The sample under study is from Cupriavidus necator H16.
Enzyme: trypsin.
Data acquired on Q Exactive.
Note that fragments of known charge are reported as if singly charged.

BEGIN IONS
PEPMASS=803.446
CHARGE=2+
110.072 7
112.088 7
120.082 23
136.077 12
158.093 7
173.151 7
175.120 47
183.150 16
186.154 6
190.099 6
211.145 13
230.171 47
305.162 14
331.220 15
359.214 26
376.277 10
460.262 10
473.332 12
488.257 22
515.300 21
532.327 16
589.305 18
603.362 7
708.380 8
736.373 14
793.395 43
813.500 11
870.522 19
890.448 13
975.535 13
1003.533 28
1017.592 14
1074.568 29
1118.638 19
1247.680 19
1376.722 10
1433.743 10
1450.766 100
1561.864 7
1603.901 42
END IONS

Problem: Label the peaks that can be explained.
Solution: 175.120 = y1 +R | 532.327 = y4 +PLF | 603.362 = y5 +A | 813.500 = y7 +PL | 870.522 = y8 +G | 1017.592 = y9 +F | 1118.638 = y10 +T | 1247.680 = y11 +E | 359.214 = b1 +[TMT6plex]-E | 488.257 = b2 +E | 589.305 = b3 +T | 736.373 = b4 +F | 793.395 = b5 +G | 890.448 = b6 +P | 1003.533 = b7 +L | 1074.568 = b8 +A | 158.093 = y1-NH3 | 305.162 = y2-NH3 | 515.300 = y4-NH3 | 331.220 = a1 | 460.262 = a2 | 708.380 = a4 | 975.535 = a7 | 183.150 = int. PL-CO | 211.145 = int. PL | 112.088 = Imm-R-NH3 | 120.082 = Imm-F | 230.171 = intact tag

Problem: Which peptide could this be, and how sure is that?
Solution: [TMT6plex]-EETFGPLAPLFR
Probability correct: 99%

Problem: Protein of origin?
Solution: NAD-dependent succinate-semialdehyde dehydrogenase (gabD1, Q0K2K1), residues 385 to 396 (shared; other genes: 1).

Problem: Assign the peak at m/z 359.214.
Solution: The peak at m/z 359.214 is the ion b1, which here means the first residue (E), charge 1+.